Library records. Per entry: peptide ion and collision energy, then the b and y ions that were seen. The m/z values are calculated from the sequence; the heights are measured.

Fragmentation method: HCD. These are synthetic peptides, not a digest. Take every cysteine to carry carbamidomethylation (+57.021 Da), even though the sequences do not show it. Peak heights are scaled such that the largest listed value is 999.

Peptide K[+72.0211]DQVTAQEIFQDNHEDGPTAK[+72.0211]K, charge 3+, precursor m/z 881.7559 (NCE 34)
147.113 566 y1
316.150 798 b2
347.229 710 y2
418.266 363 y3
444.209 999 b3
519.314 168 y4
543.277 281 b4
673.388 401 y6
779.860 277 y13^2+
788.415 99 y7
917.457 168 y8
964.953 594 y16^2+
1000.471 268 y17^2+
1054.516 355 y9
1100.529 232 y19^2+
1558.713 360 y13

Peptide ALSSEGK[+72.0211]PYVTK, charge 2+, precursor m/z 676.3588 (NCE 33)
147.113 109 y1
185.128 356 b2
248.160 213 y2
272.160 116 b3
347.229 113 y3
359.193 9 b4
432.745 6 y7^2+
488.235 14 b5
497.266 10 y8^2+
510.292 48 y4
540.782 15 y9^2+
545.257 8 b6
607.345 999 y5
640.840 6 y11^2+
745.373 19 b7
807.461 83 y6
864.483 453 y7
993.525 195 y8
1080.557 274 y9
1167.589 473 y10

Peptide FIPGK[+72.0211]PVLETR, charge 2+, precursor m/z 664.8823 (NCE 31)
175.119 148 y1
261.160 70 b2
276.167 212 y2
357.711 32 y6^2+
358.213 48 b3
405.209 49 y3
457.769 109 y7^2+
518.293 60 y4
534.806 999 y9^2+
591.348 9 y10^2+
615.350 9 b5
617.362 23 y5
714.414 831 y6
914.531 29 y7
971.552 164 y8
1068.605 479 y9

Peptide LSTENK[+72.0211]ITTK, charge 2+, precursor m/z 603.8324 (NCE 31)
147.113 723 y1
201.123 999 b2
248.160 455 y2
302.171 53 b3
349.208 972 y3
431.214 44 b4
462.292 339 y4
503.774 139 y8^2+
545.257 70 b5
662.408 386 y5
745.373 287 b6
776.451 837 y6
905.494 705 y7
959.504 13 b8
1006.542 952 y8
1060.552 29 b9
1093.573 850 y9

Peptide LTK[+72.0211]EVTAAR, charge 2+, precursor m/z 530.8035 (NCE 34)
175.119 203 y1
215.139 171 b2
246.156 47 y2
317.193 76 y3
415.255 30 b3
418.241 349 y4
423.738 166 y7^2+
474.261 135 y8^2+
517.309 554 y5
544.298 31 b4
646.352 999 y6
846.468 759 y7
886.488 33 b8
947.516 214 y8

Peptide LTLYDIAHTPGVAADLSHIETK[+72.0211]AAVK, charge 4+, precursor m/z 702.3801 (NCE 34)
147.113 278 y1
215.139 676 b2
246.181 213 y2
317.218 170 y3
328.223 20 b3
388.255 145 y4
534.806 283 y9^2+
563.301 20 b10^2+
578.322 177 y10^2+
588.372 83 y5
593.660 63 y17^3+
606.313 45 b5
634.864 118 y11^2+
673.029 47 y19^3+
689.419 169 y6
692.378 47 y12^2+
696.708 36 y20^3+
727.896 124 y13^2+
734.402 49 y21^3+
763.415 185 y14^2+
772.745 98 y22^3+
812.949 65 y15^2+
818.462 534 y7
827.099 184 y23^3+
841.460 104 y16^2+
864.794 213 y24^3+
887.469 40 b25^3+
889.986 999 y17^2+
898.476 104 y25^3+
927.493 26 b8
931.546 417 y8
938.484 16 b18^2+
940.510 287 y18^2+
1009.039 116 y19^2+
1028.541 47 b9
1044.558 103 y20^2+
1059.547 19 b20^2+
1068.605 246 y9
1155.637 296 y10
1158.613 49 y22^2+
1182.615 26 b11
1268.721 92 y11
1383.748 98 y12
1454.785 85 y13
1525.822 117 y14
1778.965 97 y17

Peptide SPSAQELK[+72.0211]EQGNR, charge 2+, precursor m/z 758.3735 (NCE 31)
175.119 999 y1
185.092 630 b2
272.124 463 b3
289.162 55 y2
343.161 326 b4
346.183 433 y3
402.204 148 y6^2+
457.235 95 b8^2+
458.746 21 y7^2+
471.220 282 b5
474.242 423 y4
587.297 12 y9^2+
600.262 311 b6
603.284 705 y5
622.815 57 y10^2+
666.331 32 y11^2+
713.346 101 b7
714.857 241 y12^2+
803.401 976 y6
913.463 81 b8
916.485 640 y7
1042.505 74 b9
1045.527 779 y8
1173.586 860 y9
1244.623 197 y10
1331.655 362 y11
1341.628 20 b12

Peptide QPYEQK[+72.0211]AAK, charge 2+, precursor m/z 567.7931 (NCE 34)
147.113 724 y1
218.150 639 y2
226.119 34 b2
289.187 523 y3
389.182 26 b3
455.237 48 y7^2+
489.303 651 y4
503.764 106 y8^2+
518.225 43 b4
617.362 642 y5
746.404 687 y6
909.468 999 y7
917.436 30 b7
988.473 139 b8
1006.520 73 y8

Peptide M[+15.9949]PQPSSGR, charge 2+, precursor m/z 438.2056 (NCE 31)
175.119 122 y1
232.140 41 y2
245.095 85 b2
252.132 260 y5^2+
319.172 64 y3
364.688 47 y7^2+
373.154 230 b3
406.204 340 y4
503.257 999 y5
631.316 123 y6
728.369 213 y7

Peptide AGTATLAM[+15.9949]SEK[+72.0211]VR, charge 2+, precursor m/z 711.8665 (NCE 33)
129.066 30 b2
175.119 427 y1
230.114 306 b3
274.187 113 y2
301.151 82 b4
402.198 77 b5
454.729 41 y7^2+
474.303 180 y3
515.282 36 b6
561.795 25 y9^2+
603.346 131 y4
690.378 479 y5
837.413 471 y6
908.451 999 y7
1021.535 478 y8
1122.582 386 y9
1193.620 72 y10